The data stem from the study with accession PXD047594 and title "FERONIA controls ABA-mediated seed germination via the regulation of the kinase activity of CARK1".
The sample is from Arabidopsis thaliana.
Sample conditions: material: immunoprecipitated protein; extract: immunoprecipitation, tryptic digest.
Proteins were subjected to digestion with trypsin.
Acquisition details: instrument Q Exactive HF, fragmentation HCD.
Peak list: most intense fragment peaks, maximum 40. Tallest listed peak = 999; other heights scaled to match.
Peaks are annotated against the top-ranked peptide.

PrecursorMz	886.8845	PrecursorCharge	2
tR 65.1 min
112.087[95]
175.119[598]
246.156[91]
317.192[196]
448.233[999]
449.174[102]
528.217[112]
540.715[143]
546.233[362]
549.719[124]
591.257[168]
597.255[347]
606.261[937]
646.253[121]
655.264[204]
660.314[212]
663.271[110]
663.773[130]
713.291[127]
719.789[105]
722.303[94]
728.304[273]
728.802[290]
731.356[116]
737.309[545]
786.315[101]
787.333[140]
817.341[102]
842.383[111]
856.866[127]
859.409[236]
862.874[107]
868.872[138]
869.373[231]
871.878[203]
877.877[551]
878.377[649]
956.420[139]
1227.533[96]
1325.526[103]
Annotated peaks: -
Assignment: unassigned
Neutral mass: 1771.754 Da